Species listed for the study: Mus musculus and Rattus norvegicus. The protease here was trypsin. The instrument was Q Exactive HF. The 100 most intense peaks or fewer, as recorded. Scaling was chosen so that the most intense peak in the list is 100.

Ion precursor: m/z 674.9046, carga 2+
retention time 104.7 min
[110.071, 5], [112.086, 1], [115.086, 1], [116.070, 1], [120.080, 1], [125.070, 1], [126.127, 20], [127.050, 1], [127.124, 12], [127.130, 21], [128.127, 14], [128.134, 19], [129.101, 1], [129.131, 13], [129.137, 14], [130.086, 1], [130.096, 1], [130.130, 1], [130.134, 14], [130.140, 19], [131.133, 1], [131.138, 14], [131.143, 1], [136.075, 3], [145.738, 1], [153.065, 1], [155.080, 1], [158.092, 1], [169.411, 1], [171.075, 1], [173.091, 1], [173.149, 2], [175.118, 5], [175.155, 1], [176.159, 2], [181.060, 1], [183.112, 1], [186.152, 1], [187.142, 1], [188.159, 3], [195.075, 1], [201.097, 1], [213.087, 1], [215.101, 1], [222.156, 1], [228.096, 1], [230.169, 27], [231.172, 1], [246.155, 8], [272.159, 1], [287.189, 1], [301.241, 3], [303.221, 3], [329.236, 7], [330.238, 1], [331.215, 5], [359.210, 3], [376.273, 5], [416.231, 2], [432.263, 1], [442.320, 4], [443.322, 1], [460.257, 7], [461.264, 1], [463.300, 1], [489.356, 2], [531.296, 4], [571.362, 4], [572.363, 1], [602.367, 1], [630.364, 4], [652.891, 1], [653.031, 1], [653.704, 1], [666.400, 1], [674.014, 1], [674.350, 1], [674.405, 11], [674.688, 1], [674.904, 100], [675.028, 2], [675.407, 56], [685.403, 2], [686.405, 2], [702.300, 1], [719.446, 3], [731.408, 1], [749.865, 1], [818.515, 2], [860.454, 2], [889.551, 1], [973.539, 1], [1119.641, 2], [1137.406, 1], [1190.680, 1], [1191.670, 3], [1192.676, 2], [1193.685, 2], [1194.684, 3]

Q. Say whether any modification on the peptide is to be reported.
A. Yes. What should be reported: a TMT 6/10/11-plex tag on the N-terminus and a TMT 6/10/11-plex tag on K8.

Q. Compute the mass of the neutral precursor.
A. In daltons, 1347.795, from (m/z − 1.00728) × 2.

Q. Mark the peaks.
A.
126.127: reporter
127.124: reporter
127.130: reporter
128.127: reporter
128.134: reporter
129.131: reporter
129.137: reporter
130.130: reporter
130.134: reporter
130.140: reporter
131.133: reporter
131.138: reporter
131.143: reporter
230.169: cleaved tag
231.172: cleaved tag+i
272.159: internal-AVT
303.221: a1
331.215: b1
376.273: y1
432.263: a2
460.257: b2
461.264: b2+i
489.356: y2
531.296: b3
602.367: a4
630.364: b4
674.904: p^2
675.407: p^2+i
719.446: y4
731.408: b5
818.515: y5
860.454: b6
889.551: y6
973.539: b7

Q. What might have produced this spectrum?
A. [TMT6plex]-TEAVTEIK[TMT6plex]
Confidence: very strong

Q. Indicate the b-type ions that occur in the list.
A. b1, b2, b3, b4, b5, b6 and b7.

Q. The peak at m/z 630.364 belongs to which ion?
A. The signal at m/z 630.364 is annotated b4: the first 4 residues (TEAV), charge 1+.